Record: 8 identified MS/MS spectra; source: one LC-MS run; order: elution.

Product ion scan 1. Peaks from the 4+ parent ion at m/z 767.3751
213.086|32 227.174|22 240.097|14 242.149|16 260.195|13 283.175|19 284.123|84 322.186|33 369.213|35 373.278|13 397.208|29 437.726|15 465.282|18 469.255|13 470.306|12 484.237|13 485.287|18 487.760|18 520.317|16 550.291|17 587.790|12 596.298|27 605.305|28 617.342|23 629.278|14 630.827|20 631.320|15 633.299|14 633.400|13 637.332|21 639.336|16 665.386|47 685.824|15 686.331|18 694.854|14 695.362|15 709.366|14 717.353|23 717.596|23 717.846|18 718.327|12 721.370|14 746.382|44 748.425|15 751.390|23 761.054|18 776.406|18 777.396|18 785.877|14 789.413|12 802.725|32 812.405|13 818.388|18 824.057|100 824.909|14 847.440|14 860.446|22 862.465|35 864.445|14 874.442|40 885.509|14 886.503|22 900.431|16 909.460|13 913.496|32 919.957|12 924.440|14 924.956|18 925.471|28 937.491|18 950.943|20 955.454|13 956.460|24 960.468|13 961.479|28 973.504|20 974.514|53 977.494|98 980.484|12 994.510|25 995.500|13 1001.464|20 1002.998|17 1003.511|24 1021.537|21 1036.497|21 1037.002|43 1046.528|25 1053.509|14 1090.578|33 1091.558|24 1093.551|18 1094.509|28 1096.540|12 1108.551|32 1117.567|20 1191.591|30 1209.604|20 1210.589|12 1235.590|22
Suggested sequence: LSPDAIPGKWTSQDSLLGM[Oxidation]EFSGRDASGK
Confidence in the match: 90%
Molecular formula: C132H208N36O46S; Cleavages seen: 13 of 28; Protein: Fatty acid synthase (FASN, P49327); Neutral mass: 3065.471 Da
Ions assigned: 484.237 -> b5, 629.278 -> y12(2+), 685.824 -> y13(2+), 686.331 -> y13(2+) 13C, 717.353 -> y27(4+), 751.390 -> b8, 777.396 -> y8, 785.877 -> y15(2+), 824.057 -> y23(3+), 862.465 -> b9-17, 924.440 -> y9, 925.471 -> b18-17(2+), 950.943 -> y18(2+), 1001.464 -> y19(2+), 1053.509 -> y10, 1094.509 -> y20(2+), 1235.590 -> y23(2+)
Likely interfering peptide: IITHPNFNGNTLDNDIM[Oxidation]LIK (3+), giving 227.174 -> b2, 260.195 -> y2, 373.278 -> y3, 465.282 -> b4, 520.317 -> y4, 633.400 -> y5, 748.425 -> y6, 937.491 -> b8, 977.494 -> y8, 994.510 -> b9, 1090.578 -> y9, 1108.551 -> b10, 1209.604 -> b11

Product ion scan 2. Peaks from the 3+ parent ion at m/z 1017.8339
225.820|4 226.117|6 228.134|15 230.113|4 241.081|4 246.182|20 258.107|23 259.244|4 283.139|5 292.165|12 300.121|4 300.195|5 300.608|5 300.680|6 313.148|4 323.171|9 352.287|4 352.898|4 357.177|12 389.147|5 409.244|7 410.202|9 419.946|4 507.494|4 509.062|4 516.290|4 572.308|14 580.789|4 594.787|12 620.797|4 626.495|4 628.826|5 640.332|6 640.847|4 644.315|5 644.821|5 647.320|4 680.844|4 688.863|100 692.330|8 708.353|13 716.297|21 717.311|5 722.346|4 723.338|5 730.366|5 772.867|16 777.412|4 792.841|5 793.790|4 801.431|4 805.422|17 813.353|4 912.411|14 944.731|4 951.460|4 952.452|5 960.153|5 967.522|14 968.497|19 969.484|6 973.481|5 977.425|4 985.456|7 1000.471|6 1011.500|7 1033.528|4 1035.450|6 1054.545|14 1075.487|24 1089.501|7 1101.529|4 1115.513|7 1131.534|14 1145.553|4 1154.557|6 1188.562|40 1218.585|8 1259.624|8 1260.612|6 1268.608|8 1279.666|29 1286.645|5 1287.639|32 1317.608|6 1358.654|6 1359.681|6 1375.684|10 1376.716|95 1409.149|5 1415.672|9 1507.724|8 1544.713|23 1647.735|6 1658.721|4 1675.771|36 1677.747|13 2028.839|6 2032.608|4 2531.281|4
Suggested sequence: VSGDYGHPVYIVQEMPPQSPANIYYKV
Confidence in the match: 99%
Molecular formula: C141H207N33O41S; Cleavages seen: 15 of 26; Neutral mass: 3050.480 Da
Ions assigned: 226.117 -> b3-18, 228.134 -> int VQ, 230.113 -> int QE-28, 246.182 -> y2, 258.107 -> int QE, 283.139 -> int PAN, 292.165 -> int YK, 313.148 -> int PQS, 323.171 -> int PPQ, 357.177 -> int VQE, 389.147 -> int QEM, 409.244 -> y3, 410.202 -> int PPQS, 572.308 -> y4, 594.787 -> b11(2+), 640.332 -> y11(2+), 644.315 -> b12(2+), 644.821 -> b12(2+) 13C, 688.863 -> y12(2+), 708.353 -> b13(2+), 716.297 -> b7, 722.346 -> int PANIYY, 772.867 -> b14(2+), 813.353 -> b8, 912.411 -> b9, 967.522 -> y8, 1054.545 -> y9, 1075.487 -> b10, 1188.562 -> b11, 1279.666 -> y11, 1287.639 -> b12, 1359.681 -> y12-17, 1376.716 -> y12, 1415.672 -> b13, 1544.713 -> b14, 1658.721 -> b15-17, 1675.771 -> b15

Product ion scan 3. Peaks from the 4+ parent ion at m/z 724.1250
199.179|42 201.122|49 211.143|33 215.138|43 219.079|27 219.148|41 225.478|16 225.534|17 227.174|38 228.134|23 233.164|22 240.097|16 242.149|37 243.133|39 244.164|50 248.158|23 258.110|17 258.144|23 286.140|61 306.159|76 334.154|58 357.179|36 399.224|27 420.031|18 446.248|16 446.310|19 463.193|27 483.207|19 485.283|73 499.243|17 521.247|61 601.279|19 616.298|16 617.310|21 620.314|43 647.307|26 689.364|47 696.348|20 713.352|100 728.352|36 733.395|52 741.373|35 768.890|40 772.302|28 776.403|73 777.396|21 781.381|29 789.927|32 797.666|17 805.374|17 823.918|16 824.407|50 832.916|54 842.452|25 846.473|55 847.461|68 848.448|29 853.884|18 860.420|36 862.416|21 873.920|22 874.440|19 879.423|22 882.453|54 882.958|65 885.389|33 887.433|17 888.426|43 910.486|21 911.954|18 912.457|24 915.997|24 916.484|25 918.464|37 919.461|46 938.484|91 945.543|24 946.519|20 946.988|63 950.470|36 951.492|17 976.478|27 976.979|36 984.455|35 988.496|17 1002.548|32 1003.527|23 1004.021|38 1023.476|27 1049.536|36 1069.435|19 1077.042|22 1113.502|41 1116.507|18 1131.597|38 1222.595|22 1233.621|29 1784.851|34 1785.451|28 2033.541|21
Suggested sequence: LQQELEFLEVQEEYIKDEQKNLK
Confidence in the match: 90%
Molecular formula: C129H205N31O44; Cleavages seen: 10 of 22; Protein: 26S proteasome regulatory subunit 6B (PSMC4, P43686); Neutral mass: 2892.471 Da
Ions assigned: 242.149 -> b2, 499.243 -> b4, 741.373 -> b6, 768.890 -> y12(2+), 823.918 -> y13-18(2+), 824.407 -> y13-17(2+), 832.916 -> y13(2+), 874.440 -> y7, 882.453 -> y14(2+), 882.958 -> y14(2+) 13C, 888.426 -> b7, 938.484 -> y15-17(2+), 946.988 -> y15(2+), 1002.548 -> y8, 1003.527 -> y16(2+), 1004.021 -> y16(2+) 13C, 1077.042 -> y17(2+)
Likely interfering peptide: SDIGEVILVGGMTR (2+), giving 521.247 -> y5, 601.279 -> b6, 620.314 -> y6, 733.395 -> y7, 846.473 -> y8, 945.543 -> y9

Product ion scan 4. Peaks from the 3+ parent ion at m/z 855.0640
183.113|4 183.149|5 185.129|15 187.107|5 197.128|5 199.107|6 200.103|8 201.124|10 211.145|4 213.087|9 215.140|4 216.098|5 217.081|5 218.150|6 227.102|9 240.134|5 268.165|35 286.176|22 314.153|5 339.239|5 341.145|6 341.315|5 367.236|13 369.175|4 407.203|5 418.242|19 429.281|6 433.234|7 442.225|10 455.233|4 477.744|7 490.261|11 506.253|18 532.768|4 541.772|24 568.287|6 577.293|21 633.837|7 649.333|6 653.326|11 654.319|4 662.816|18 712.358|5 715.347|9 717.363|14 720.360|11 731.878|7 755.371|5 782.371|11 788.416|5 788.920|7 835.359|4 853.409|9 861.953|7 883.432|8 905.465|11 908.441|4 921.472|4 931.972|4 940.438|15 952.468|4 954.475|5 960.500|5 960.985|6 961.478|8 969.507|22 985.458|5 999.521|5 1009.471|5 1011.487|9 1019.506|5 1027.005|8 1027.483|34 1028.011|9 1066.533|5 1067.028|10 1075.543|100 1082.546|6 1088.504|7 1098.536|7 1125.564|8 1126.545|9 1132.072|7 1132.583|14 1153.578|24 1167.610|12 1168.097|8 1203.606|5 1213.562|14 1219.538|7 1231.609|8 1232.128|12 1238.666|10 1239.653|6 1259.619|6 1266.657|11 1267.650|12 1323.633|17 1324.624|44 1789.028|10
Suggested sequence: AVSEMSTEIGTMISVSSAEYGTNAK
Confidence in the match: 90%
Molecular formula: C106H175N27O42S2; Cleavages seen: 11 of 24; Protein: Protein PRRC2C (PRRC2C, Q9Y520); Neutral mass: 2562.170 Da
Ions assigned: 201.124 -> y2-17, 218.150 -> y2, 240.134 -> b3-18, 369.175 -> b4-18, 433.234 -> y4, 490.261 -> y5, 653.326 -> y6, 782.371 -> y7, 835.359 -> b8, 853.409 -> y8, 940.438 -> y9, 1009.471 -> y10-18, 1027.483 -> y10, 1088.504 -> b11-18, 1126.545 -> y11, 1213.562 -> y12, 1219.538 -> b12-18

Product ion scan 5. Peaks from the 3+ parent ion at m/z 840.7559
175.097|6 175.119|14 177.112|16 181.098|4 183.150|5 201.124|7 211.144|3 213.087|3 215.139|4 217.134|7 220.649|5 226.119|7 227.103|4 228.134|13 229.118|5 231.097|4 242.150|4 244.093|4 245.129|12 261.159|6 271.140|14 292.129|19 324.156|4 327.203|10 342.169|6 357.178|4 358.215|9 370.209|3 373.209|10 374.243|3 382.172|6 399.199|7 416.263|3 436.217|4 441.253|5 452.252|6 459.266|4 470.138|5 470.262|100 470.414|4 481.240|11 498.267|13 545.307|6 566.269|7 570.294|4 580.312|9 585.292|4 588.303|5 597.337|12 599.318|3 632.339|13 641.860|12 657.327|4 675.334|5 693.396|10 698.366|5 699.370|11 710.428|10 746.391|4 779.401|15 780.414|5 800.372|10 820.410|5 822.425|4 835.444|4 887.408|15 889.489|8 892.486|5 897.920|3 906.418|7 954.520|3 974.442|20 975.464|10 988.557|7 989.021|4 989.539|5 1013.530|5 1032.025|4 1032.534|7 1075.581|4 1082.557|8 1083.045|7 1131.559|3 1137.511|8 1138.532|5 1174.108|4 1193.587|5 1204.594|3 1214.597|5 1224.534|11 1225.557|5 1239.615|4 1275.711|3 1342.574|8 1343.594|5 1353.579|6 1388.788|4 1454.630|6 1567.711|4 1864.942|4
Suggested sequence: LDQTLSVRGEDIGEDLFSEALGR
Confidence in the match: 90%
Molecular formula: C107H174N30O40; Cleavages seen: 12 of 22; Protein: GH3 domain-containing protein (GHDC, Q8N2G8); Neutral mass: 2519.246 Da
Ions assigned: 175.119 -> y1, 201.124 -> a2, 229.118 -> b2, 357.178 -> b3, 416.263 -> y4, 545.307 -> y5, 632.339 -> y6, 779.401 -> y7, 892.486 -> y8, 975.464 -> y18(2+), 1032.025 -> y19(2+), 1032.534 -> y19(2+) 13C, 1082.557 -> y20(2+), 1193.587 -> y11, 1214.597 -> b11
Likely interfering peptide: GNVQVVIPFLTESYSSSQDPPEK (3+), giving 271.140 -> b3, 373.209 -> y3, 399.199 -> b4, 470.262 -> y4, 498.267 -> b5, 585.292 -> y5, 597.337 -> b6, 887.408 -> y8, 974.442 -> y9, 1137.511 -> y10, 1224.534 -> y11, 1353.579 -> y12, 1454.630 -> y13, 1567.711 -> y14

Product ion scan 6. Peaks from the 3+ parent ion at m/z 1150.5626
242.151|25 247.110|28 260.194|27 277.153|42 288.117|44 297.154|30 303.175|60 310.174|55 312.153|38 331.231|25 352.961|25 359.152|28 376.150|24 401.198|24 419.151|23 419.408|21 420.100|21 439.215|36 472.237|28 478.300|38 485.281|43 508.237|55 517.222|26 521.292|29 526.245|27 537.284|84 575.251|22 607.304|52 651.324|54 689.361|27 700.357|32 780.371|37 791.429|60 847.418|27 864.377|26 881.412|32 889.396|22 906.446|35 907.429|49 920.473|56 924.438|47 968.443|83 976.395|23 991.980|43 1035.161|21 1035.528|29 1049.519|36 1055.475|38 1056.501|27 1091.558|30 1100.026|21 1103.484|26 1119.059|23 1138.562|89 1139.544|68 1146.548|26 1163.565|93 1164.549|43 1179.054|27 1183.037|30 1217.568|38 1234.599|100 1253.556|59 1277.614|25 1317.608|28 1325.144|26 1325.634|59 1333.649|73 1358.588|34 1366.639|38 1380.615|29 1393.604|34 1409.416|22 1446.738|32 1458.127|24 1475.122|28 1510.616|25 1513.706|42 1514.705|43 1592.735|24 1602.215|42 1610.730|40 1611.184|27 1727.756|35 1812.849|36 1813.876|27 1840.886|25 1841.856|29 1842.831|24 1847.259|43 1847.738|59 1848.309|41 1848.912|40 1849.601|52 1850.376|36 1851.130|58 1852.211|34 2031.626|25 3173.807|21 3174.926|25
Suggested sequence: [Gln->pyro-Glu]-QVVESVGNQMGVGKESDIYIVANEEGQQFALK
Confidence in the match: 99%
Molecular formula: C150H237N39O52S; Cleavages seen: 18 of 31; Protein: Serine/threonine-protein kinase RIO2 (RIOK2, Q9BVS4); Neutral mass: 3448.666 Da
Ions assigned: 260.194 -> y2, 310.174 -> b3, 331.231 -> y3, 439.215 -> b4, 478.300 -> y4, 508.237 -> b5-18, 526.245 -> b5, 607.304 -> b6-18, 791.429 -> y7, 864.377 -> b17(2+), 920.473 -> y8, 924.438 -> b9, 1049.519 -> y9, 1055.475 -> b10, 1091.558 -> y19(2+), 1100.026 -> b21-17(2+), 1146.548 -> y10-17, 1163.565 -> y10, 1217.568 -> y11-17, 1234.599 -> y11, 1333.649 -> y12, 1446.738 -> y13, 1727.756 -> b17, 1840.886 -> b18

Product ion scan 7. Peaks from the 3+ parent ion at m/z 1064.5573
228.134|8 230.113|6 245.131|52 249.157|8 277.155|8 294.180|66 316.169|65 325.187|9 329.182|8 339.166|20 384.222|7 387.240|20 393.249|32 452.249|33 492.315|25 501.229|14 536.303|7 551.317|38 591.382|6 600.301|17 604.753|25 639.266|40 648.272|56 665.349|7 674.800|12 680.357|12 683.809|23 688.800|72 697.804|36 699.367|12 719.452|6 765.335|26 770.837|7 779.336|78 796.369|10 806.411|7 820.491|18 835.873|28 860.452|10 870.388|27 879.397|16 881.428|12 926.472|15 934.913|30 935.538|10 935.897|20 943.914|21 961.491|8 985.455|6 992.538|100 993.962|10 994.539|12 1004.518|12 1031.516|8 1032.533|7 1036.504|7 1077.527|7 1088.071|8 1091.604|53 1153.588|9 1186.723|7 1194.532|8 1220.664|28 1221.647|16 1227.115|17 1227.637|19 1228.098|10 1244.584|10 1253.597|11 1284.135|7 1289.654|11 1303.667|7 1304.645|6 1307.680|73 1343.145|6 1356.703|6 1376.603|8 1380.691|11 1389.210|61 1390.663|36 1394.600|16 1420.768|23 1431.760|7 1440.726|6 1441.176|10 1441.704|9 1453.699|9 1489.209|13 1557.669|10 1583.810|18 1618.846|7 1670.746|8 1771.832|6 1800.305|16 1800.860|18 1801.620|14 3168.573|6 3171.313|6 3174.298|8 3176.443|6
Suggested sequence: LMAVPNLFMLETVDSVKLADKVNSSWQR
Confidence in the match: 90%
Molecular formula: C142H231N37O42S2; Cleavages seen: 10 of 27; Protein: Pyridoxal phosphate homeostasis protein (PLPBP, O94903); Neutral mass: 3190.650 Da
Ions assigned: 245.131 -> b2, 316.169 -> b3, 992.538 -> b18-18(2+), 1004.518 -> y8, 1031.516 -> y18(2+), 1088.071 -> y19(2+), 1153.588 -> y20(2+), 1227.115 -> y21(2+), 1303.667 -> y11, 1380.691 -> y24-17(2+), 1389.210 -> y24(2+), 1431.760 -> y12

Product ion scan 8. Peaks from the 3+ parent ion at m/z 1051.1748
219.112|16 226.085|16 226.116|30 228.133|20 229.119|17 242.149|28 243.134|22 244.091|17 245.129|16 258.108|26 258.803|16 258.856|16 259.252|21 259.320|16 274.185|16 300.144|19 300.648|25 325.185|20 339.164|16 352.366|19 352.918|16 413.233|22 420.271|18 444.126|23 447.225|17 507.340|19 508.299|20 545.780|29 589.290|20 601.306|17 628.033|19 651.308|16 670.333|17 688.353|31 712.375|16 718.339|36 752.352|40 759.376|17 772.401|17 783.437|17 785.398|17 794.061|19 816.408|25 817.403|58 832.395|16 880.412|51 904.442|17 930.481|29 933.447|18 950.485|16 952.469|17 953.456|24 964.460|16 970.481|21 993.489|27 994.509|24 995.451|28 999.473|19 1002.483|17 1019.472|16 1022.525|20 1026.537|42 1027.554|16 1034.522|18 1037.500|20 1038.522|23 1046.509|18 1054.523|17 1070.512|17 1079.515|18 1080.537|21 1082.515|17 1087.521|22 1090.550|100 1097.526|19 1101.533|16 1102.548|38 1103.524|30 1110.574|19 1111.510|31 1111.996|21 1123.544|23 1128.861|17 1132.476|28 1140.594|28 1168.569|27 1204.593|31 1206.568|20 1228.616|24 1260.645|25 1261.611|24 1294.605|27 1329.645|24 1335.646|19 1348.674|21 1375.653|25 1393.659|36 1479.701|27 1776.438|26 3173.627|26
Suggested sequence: AFADALEVIPMALSENSGMNPIQTM[Oxidation]TEVR
Confidence in the match: 99%
Molecular formula: C134H219N35O46S3; Cleavages seen: 15 of 28; Protein: T-complex protein 1 subunit epsilon (CCT5, P48643); Neutral mass: 3150.503 Da
Ions assigned: 219.112 -> b2, 258.108 -> int ADA, 274.185 -> y2, 325.185 -> int NPI, 545.780 -> y9(2+), 589.290 -> b6, 651.308 -> y5, 718.339 -> b7, 752.352 -> y6, 817.403 -> b8, 880.412 -> y7, 930.481 -> b9, 993.489 -> y8, 1027.554 -> b10, 1079.515 -> y20-64(2+), 1090.550 -> y9, 1111.510 -> y20(2+), 1140.594 -> y10-64, 1204.593 -> y10, 1329.645 -> y24-18(2+), 1335.646 -> y11, 1479.701 -> y13

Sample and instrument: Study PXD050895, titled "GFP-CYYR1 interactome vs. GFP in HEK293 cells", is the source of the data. Taxon: Homo sapiens. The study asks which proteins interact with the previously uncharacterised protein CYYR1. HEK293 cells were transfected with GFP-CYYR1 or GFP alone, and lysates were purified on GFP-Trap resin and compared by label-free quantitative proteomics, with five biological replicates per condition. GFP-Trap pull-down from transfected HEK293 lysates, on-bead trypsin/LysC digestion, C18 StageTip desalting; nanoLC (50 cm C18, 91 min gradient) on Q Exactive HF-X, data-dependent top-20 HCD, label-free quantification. Conditions of this sample: strain: HEK293; material: cell lysate; extract: GFP-Trap affinity pull-down. For digestion, trypsin was used. The instrument in this experiment was Q Exactive HF-X; ions were fragmented by HCD.